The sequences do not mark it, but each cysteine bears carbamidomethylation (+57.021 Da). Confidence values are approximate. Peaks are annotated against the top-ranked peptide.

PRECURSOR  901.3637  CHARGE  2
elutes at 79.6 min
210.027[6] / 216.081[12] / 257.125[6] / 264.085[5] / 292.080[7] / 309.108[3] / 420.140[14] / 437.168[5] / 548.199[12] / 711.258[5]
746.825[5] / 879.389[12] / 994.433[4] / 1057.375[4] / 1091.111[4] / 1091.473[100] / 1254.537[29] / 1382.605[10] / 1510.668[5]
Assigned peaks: 879.389 [y7], 994.433 [y8 +D], 1091.473 [y9 +P], 1254.537 [y10 +Y], 1382.605 [y11 +Q], 1510.668 [y12 +Q], 292.080 [b2 +CM], 420.140 [b3 +Q], 548.199 [b4 +Q], 711.258 [b5 +Y], 746.825 [y12-H2O^2], 264.085 [a2], 257.125 [int(QQ)]
Proposed sequence: CMQQYPDESEEVMR
Confidence: 0.90
Could also be: none
Mods: only the fixed ones | Elemental formula: C72H112N20O28S3 | Calculated mass: 1800.7117 Da | Backbone bonds with an ion: 6 of 13 | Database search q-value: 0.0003 | Residues the ladder does not order: C1-M2, E8-R14

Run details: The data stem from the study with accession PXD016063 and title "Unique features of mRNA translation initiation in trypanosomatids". The study's record names Leishmania tarentolae and Trypanosoma cruzi strain CL Brener. The protease used was trypsin. MS instrument: Q Exactive.